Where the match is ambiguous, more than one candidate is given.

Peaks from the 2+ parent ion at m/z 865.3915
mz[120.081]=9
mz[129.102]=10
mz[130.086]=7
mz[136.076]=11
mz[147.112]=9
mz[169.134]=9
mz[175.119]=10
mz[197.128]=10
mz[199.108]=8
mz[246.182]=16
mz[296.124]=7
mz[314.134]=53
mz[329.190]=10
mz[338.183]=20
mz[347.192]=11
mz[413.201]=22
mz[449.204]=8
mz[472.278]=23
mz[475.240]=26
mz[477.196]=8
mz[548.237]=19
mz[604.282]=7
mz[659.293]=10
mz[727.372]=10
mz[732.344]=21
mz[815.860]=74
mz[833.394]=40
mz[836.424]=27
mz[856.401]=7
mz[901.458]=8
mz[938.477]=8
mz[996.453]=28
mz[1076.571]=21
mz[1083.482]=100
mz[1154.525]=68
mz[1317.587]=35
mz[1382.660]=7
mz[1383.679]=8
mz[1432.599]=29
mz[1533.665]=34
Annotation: y8 1083.482; y13²⁺ 815.860; y9 1154.525; internal PTD 314.134; y6 833.394; y10 1317.587; y12 1533.665; y11 1432.599; y7 996.453; y3 475.240; b4 413.201; y5 732.344; y2 338.183; internal PTDYA 548.237; imm(Y) 136.076; y1 175.119; b2 197.128; y10²⁺ 659.293; a2 169.134; internal PTDY 477.196; internal PT 199.108; internal PTD-H2O 296.124; p-H2O²⁺ 856.401; y4 604.282
Assignment: VPTDYASYTQEHYR (confidence 99%)
Mods: none | Chemical formula: C77H108N20O26 | Mass error: -3.4 ppm | Matched intensity: 78% | Bond coverage: 13 of 13 | Protein match: Protein-lysine methyltransferase METTL21C (METTL21C, Q5VZV1) | Location: 59-72 | Order not fixed by the main ion series: none

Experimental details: This one is from Homo sapiens. Spectra were acquired by HCD fragmentation.